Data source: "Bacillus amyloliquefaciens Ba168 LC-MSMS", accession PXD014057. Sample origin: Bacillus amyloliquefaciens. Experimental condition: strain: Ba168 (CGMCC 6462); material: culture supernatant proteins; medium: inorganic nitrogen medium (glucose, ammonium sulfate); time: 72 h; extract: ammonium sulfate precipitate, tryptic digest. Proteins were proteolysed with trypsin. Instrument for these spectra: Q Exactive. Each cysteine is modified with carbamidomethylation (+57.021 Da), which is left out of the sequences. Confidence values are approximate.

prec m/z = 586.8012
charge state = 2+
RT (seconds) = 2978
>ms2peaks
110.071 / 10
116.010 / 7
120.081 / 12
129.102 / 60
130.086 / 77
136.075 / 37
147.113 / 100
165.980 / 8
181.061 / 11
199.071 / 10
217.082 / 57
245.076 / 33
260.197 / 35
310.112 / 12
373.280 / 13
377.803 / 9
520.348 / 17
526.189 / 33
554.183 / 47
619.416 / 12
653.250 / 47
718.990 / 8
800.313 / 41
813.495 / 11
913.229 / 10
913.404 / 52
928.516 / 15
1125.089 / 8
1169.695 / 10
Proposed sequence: DEDGHVFLLK (prob. 0.99)
Modified residues: none
Formula: C53H81N13O17
Precursor error: +0.4 ppm
Bonds covered: 7 of 9
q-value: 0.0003
Neutral mass: 1171.588 Da
Residues whose order the peaks leave open: D1-E2, G4-H5
Fragment ions:
147.113 y1+
260.197 y2+
373.280 y3+
520.348 y4+
619.416 y5+
813.495 y7+
928.516 y8+
245.076 b2+
554.183 b5+
653.250 b6+
800.313 b7+
913.404 b8+
129.102 y1-H2O+
130.086 y1-NH3+
217.082 a2+
526.189 a5+
310.112 DGH internal
110.071 imm H
120.081 imm F